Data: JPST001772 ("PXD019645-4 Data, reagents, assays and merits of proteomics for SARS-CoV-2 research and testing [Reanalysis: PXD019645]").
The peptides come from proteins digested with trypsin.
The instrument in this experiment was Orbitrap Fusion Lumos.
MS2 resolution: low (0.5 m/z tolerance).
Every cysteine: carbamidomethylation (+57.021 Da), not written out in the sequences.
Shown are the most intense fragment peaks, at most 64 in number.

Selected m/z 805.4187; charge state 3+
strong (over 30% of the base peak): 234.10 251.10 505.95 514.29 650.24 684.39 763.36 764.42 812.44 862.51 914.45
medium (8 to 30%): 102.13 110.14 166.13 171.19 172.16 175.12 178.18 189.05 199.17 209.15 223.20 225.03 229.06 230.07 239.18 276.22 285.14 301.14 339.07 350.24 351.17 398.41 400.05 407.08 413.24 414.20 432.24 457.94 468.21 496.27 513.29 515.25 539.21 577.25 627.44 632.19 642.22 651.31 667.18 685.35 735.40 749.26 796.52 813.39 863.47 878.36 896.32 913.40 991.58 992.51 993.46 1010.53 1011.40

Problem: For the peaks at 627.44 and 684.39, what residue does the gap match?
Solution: The spacing comes out at 56.95. That corresponds to glycine (G), residue mass 57.02.

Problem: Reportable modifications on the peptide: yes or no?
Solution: No modifications to list.

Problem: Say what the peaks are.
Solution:
imm. H	110.14
y1	175.12
a2	223.20
b2	251.10
y2	276.22
b3	350.24
y3	413.24
y4-H2O or b9(2+)	496.27
y9(2+)	505.95
y4	514.29
y4 isotope	515.25
y5	627.44
b6	650.24
b6 isotope	651.31
y6	684.39
y6 isotope	685.35
a7	735.40
b7	763.36
b7 isotope	764.42
y7	812.44
y7 isotope	813.39
b8	862.51
b8 isotope	863.47
y8	913.40
b9	991.58
y9	1010.53
y9 isotope	1011.40

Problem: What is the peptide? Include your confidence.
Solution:
1. IHVGDQIVEINGEPTQGITHTR 0.99

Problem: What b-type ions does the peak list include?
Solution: b2, b3, b6, b7, b8 and b9.

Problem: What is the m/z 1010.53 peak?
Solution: Peak at m/z 1010.53, assigned y9: the last 9 residues (PTQGITHTR), charge 1+.

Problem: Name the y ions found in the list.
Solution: y1, y2, y3, y4, y5, y6, y7, y8 and y9.

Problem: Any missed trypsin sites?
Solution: None present.